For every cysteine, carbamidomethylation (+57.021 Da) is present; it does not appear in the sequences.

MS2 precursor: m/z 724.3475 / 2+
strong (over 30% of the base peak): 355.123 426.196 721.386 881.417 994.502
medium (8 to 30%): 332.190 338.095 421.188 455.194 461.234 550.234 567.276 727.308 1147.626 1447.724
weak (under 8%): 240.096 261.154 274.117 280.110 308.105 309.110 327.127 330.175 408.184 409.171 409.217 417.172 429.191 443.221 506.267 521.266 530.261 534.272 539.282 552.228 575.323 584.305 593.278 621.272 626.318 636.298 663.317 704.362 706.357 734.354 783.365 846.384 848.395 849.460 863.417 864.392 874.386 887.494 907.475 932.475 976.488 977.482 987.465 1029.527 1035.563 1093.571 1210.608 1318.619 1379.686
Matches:
* [Gln->pyro-Glu]-QQDVLCFLEANK	very strong, 99%
Modifications: cyclisation to pyroglutamate on the N-terminus; Elemental formula: C63H98N16O21S; Calculated mass: 1446.6813 Da; Error: -0.6 ppm; Explained intensity: 71%; Bond coverage: 9 of 11; Source protein: Adapter Sh3bgrl (Sh3bgrl, Q9JJU8); Neutral mass: 1446.680 Da
Peak assignments: 881.417 y7; 994.502 y8; 355.123 b3; 721.386 y6; 567.276 b5; 461.234 y4; 421.188 internal-LCF; 332.190 y3; 550.234 internal-CFLE; 338.095 b3-17; 727.308 b6; 443.221 y4-18; 864.392 y7-17; 1093.571 y9; 539.282 a5; 534.272 internal-LCFL; 261.154 y2; 863.417 y7-18; 327.127 a3; 240.096 b2; 280.110 internal-CF-28; 874.386 b7; 704.362 y6-17; 308.105 internal-CF; 987.465 b8; 846.384 a7; 977.482 y8-17; 976.488 y8-18

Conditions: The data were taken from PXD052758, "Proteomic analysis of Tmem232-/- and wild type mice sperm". The biological source of the sample is Mus musculus. Conditions of this sample: material: sperm from caudal epididymis; time: 8 weeks old; multiplexed genotypes: Tmem232 knockout and wild type. Digestion enzyme: trypsin. The data come from timsTOF Pro. Processing: isotope clusters collapsed and converted to charge 1; other peaks left as measured.